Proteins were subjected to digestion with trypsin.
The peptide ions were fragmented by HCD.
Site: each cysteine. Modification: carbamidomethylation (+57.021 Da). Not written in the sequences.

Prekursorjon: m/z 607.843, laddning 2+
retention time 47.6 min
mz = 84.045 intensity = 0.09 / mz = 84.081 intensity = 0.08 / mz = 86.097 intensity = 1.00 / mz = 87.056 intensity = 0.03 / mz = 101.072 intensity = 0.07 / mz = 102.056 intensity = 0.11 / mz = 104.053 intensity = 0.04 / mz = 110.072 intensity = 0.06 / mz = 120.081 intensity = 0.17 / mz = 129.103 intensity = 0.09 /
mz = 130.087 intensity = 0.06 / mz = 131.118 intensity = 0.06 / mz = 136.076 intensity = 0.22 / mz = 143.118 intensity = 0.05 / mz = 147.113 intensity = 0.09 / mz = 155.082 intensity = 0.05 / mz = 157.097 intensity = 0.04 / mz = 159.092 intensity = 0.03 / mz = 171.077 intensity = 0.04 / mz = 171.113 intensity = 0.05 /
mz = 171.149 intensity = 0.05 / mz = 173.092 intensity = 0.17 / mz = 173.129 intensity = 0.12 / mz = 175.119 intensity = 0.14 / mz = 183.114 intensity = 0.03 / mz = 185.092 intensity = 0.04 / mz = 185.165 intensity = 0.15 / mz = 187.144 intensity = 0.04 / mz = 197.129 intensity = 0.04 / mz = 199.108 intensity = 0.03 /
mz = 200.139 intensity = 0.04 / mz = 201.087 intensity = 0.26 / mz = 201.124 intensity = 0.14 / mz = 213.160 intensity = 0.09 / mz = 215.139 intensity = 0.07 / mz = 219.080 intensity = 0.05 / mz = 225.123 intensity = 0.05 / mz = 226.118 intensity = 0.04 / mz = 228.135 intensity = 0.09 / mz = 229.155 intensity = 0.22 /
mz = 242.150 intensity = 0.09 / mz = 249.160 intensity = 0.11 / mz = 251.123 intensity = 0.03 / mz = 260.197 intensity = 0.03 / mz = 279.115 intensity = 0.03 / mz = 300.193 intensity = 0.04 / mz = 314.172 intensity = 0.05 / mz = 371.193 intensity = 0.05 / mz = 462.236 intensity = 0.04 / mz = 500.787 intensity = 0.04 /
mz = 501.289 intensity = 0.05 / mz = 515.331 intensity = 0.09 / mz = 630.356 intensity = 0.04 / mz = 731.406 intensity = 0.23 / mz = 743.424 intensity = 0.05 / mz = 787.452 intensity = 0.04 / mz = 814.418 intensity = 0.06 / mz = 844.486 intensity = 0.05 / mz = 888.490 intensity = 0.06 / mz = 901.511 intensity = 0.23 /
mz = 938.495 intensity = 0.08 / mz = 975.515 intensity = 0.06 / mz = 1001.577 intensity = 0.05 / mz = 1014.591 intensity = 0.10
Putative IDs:
1. AELGITDNLIR (confident)
Modified residues: none
Elemental formula: C52H91N15O18
Theoretical neutral mass: 1213.6667 Da
Matched intensity: 50%
Bonds covered: 7 of 10
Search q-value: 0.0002
Measured neutral mass: 1213.671 Da
Residues whose order the peaks leave open: A1-E2, N8-I10
Matched peaks: 175.119 (y1 +R) | 515.331 (y4 +NLI) | 630.356 (y5 +D) | 731.406 (y6 +T) | 844.486 (y7 +I) | 901.511 (y8 +G) | 1014.591 (y9 +L) | 201.087 (b2 +AE) | 314.172 (b3 +L) | 371.193 (b4 +G) | 173.092 (a2) | 143.118 (internal LG-CO) | 171.113 (internal LG) | 187.144 (internal IT-CO) | 197.129 (internal IT-H2O) | 200.139 (internal NL-CO) | 215.139 (internal IT) | 228.135 (internal NL) | 84.045 (E-H2O immonium) | 86.097 (L/I immonium) | 87.056 (N immonium) | 102.056 (E immonium)